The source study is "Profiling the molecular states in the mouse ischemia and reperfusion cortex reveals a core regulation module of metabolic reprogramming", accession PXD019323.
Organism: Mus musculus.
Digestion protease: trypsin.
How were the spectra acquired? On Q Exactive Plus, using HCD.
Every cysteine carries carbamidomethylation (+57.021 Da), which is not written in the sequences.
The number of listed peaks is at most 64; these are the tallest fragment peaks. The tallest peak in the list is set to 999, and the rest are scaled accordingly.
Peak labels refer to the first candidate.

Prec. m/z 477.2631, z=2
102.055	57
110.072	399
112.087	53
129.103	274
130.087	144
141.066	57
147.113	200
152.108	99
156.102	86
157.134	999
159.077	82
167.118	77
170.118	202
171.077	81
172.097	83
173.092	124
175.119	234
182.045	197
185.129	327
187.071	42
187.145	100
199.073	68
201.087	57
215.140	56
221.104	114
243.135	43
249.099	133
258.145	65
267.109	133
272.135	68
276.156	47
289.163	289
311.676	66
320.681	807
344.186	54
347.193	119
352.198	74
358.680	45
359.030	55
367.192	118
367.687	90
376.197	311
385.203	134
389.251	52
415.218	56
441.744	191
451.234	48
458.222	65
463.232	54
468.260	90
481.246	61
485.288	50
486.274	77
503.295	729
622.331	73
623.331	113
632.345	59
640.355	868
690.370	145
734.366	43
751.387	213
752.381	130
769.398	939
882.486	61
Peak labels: 175.119 -> y1 +R, 289.163 -> y2 +N, 503.295 -> y3 +K(+86.04), 640.355 -> y4 +H, 320.681 -> y4(2+), 769.398 -> y5 +E, 385.203 -> y5(2+), 882.486 -> y6 +L, 441.744 -> y6(2+), 185.129 -> b2 +AL, 451.234 -> b4 +EH, 272.135 -> y2-17, 485.288 -> y3-18, 486.274 -> y3-17, 623.331 -> y4-17, 751.387 -> y5-18, 376.197 -> y5-18(2+), 167.118 -> b2-18, 157.134 -> a2, 468.260 -> p-18(2+), 215.140 -> internal LE-28, 243.135 -> internal LE, 249.099 -> internal EH-18, 267.109 -> internal EH, 352.198 -> internal HK(+86.04), 463.232 -> internal EHK(+86.04)-18, 481.246 -> internal EHK(+86.04), 102.055 -> imm. E, 110.072 -> imm. H, 112.087 -> imm. R-17
Putative peptide: ALEHK(+86.04)NR
Est. probability: 0.90
Molecular formula: C40H68N14O13
Error: +2.7 ppm
Share of listed intensity explained: 70%
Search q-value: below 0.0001
Species: Mus musculus
Neutral mass: 952.512 Da
Order not fixed by the main ion series: none